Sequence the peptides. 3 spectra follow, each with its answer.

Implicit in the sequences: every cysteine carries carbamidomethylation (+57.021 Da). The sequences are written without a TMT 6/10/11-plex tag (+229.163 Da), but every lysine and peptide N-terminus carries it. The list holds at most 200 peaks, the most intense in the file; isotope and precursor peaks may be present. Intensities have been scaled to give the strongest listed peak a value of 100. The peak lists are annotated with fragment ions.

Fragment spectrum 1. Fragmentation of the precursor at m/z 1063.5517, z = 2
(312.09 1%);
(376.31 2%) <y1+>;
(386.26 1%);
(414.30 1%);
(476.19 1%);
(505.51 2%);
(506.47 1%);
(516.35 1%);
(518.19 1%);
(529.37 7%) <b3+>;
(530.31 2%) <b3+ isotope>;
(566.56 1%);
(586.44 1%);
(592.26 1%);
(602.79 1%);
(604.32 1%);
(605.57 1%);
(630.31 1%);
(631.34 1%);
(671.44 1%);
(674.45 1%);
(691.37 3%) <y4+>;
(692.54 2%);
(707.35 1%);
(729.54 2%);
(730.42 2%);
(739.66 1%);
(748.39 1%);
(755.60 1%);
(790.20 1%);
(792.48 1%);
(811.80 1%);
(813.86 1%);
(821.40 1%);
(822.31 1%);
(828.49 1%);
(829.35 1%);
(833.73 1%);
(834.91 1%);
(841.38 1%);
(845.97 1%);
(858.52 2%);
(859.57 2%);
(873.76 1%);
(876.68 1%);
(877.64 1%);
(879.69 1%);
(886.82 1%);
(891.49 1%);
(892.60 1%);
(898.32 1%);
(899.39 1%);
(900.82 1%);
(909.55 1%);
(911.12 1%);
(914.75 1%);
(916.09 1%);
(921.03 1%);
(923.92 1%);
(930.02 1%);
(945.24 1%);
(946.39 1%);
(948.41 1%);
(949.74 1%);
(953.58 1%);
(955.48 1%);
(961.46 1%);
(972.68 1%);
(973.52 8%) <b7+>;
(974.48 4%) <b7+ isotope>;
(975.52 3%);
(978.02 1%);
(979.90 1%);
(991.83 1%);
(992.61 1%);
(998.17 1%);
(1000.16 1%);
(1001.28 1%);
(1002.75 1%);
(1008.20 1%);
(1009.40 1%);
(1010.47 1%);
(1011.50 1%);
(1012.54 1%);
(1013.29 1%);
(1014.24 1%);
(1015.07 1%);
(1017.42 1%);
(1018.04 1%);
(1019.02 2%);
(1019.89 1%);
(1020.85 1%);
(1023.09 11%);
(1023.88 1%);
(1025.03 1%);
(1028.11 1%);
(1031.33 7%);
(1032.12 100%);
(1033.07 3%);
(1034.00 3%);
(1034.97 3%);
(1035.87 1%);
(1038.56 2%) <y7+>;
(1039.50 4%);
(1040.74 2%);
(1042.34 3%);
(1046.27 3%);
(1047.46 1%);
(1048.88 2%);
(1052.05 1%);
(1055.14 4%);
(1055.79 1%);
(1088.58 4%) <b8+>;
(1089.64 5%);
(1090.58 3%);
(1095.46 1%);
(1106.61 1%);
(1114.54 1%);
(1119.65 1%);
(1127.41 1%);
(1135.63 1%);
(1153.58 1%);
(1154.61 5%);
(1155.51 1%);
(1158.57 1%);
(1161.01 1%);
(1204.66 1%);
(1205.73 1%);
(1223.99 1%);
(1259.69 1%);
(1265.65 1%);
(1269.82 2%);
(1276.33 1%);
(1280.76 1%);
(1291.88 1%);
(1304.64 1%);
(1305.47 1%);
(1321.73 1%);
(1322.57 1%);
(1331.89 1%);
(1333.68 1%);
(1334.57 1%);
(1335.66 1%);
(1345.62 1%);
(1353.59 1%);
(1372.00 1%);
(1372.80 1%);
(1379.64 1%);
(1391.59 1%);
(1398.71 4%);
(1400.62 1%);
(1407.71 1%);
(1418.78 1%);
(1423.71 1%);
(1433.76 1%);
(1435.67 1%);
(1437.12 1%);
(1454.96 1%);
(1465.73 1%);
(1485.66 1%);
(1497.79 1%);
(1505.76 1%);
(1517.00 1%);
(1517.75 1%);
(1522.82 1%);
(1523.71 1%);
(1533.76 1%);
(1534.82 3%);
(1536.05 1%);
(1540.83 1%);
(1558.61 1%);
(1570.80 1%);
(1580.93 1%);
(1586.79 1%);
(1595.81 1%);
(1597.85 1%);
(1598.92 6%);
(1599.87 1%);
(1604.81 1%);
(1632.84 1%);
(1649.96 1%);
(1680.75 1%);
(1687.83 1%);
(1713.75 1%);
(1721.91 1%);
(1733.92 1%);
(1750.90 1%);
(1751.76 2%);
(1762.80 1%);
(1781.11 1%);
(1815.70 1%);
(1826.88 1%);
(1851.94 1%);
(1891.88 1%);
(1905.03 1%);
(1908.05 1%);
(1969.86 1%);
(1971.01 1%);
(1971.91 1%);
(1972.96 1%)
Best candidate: ALDTVEDDM(+15.99)SISVEK
Match probability: 0.90
Modified residues: oxidation on M9
Share of listed intensity explained: 10%
Backbone bonds with an ion: 5 of 14
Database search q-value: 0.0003

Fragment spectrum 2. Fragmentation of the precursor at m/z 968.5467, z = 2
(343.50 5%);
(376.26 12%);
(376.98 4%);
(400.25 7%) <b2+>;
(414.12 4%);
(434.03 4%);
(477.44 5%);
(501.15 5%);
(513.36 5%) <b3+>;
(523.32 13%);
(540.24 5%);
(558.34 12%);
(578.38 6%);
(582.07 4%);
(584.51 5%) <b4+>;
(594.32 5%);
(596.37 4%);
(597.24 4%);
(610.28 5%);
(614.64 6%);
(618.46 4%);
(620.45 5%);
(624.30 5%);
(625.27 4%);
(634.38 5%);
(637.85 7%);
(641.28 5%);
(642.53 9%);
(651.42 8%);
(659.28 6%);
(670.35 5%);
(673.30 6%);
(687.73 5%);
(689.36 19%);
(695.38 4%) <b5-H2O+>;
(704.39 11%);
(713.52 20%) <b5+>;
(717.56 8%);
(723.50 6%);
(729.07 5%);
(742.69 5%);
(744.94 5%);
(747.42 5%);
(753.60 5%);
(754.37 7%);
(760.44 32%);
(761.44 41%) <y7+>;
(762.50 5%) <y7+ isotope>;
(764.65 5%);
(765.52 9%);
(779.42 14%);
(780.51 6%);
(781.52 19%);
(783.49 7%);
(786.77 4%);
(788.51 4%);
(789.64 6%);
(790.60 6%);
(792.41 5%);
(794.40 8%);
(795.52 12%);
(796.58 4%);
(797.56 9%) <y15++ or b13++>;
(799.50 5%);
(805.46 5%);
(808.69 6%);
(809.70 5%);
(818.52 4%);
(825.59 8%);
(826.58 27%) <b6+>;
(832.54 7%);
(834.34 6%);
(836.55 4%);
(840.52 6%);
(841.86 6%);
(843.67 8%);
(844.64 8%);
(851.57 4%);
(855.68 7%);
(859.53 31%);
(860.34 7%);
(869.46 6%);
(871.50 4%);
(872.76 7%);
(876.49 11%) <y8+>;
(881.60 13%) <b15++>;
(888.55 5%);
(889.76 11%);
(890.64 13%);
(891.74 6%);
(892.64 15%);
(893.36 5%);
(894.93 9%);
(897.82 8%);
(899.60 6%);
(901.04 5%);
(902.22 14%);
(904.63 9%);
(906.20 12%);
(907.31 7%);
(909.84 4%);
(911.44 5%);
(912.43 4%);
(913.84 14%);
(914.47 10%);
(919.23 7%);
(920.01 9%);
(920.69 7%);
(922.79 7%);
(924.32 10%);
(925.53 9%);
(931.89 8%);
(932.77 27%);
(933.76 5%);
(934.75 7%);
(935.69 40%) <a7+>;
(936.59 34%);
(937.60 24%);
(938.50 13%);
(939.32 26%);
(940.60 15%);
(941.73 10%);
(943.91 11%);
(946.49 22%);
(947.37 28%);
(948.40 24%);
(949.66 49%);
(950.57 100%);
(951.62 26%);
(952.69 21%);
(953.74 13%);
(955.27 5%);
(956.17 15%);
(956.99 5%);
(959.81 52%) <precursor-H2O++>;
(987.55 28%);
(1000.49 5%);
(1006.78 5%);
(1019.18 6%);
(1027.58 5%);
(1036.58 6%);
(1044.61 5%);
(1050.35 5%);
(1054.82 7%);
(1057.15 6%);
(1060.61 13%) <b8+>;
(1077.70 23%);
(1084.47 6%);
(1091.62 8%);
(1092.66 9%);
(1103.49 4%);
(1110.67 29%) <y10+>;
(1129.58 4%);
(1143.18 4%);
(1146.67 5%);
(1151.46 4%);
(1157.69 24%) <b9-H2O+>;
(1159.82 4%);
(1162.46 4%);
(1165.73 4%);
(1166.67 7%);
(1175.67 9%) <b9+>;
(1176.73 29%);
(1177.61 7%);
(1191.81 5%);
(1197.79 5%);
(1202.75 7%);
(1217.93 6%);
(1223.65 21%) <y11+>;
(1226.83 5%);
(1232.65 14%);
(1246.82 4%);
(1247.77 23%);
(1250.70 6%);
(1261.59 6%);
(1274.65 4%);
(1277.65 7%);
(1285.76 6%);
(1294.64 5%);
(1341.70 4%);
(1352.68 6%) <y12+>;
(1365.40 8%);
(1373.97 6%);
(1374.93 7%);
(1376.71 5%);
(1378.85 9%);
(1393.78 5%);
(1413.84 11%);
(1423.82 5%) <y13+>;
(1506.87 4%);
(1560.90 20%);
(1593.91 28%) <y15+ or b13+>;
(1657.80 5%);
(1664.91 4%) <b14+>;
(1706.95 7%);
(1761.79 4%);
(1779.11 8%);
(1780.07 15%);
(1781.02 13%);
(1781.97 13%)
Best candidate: IGLAELHPDVFATAPR
Match probability: 0.99
Modified residues: only the fixed ones
Share of listed intensity explained: 18%
Backbone bonds with an ion: 9 of 15
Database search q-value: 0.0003

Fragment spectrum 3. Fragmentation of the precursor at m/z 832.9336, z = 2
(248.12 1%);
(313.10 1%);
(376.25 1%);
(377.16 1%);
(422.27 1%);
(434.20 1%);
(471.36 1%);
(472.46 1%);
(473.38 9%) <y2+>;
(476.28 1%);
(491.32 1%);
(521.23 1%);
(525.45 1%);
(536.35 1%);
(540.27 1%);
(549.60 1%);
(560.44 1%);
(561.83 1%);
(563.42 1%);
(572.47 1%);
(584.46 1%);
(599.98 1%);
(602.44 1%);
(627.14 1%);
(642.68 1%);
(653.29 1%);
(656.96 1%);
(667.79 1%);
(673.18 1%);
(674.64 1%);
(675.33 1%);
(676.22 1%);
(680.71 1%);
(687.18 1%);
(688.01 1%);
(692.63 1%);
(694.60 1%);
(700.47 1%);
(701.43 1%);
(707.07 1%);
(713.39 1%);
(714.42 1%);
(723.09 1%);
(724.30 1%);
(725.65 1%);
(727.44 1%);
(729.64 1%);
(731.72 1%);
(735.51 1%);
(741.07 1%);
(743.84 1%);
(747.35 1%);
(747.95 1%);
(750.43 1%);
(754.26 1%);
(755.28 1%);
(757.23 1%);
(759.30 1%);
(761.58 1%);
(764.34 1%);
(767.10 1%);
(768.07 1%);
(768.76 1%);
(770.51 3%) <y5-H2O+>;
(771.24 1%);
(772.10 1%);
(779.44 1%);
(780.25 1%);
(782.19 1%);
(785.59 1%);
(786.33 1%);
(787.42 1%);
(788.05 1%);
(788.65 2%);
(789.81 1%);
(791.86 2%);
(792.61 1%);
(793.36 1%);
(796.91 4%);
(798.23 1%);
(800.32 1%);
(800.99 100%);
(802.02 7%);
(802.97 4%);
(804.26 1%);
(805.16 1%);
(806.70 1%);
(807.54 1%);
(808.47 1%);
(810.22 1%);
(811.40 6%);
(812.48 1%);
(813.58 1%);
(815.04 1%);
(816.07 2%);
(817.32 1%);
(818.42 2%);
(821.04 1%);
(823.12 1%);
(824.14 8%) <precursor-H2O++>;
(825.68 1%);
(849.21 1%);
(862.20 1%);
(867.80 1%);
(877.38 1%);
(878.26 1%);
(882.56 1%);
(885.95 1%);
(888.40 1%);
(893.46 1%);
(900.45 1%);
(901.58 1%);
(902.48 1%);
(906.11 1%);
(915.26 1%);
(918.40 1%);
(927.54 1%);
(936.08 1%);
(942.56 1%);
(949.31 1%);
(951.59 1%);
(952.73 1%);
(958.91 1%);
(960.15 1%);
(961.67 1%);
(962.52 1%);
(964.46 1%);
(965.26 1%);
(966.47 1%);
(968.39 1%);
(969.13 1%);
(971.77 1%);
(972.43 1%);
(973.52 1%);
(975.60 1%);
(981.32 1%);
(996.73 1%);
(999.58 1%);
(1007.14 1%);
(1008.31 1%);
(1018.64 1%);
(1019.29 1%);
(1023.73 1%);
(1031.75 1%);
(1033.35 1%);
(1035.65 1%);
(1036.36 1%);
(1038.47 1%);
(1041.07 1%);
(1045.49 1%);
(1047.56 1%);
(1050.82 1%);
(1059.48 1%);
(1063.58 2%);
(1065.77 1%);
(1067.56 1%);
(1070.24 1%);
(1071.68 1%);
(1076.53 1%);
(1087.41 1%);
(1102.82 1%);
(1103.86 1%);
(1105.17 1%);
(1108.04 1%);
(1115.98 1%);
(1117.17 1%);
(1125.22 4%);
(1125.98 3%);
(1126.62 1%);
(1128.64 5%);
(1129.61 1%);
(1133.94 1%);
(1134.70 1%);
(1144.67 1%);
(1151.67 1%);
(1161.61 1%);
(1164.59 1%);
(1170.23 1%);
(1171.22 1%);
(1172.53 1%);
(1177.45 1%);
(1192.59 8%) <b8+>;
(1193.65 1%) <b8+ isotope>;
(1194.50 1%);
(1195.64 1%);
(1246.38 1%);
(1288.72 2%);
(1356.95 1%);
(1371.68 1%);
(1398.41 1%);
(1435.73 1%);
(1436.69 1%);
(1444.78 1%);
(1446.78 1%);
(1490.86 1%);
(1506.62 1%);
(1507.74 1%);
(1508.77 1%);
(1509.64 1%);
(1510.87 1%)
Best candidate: M(+15.99)YSSYSVEPK
Match probability: 0.99
Modified residues: oxidation on M1
Share of listed intensity explained: 11%
Backbone bonds with an ion: 1 of 9
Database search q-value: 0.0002

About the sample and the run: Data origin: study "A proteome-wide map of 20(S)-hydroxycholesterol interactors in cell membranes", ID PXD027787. In terms of species, the sample is from Mus musculus. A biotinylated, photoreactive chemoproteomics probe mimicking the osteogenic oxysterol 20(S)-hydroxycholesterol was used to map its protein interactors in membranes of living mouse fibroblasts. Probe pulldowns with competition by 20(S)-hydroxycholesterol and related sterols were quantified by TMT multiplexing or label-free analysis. The sample: strain: NIH3T3; material: cell lysate; extract: biotinylated 20(S)-hydroxycholesterol probe pulldown; method: TMT6plex labelling, real-time search. Peptides were produced with trypsin as the protease. Fragmentation | CID. Fragment masses are of low resolution, good to about 0.5 m/z.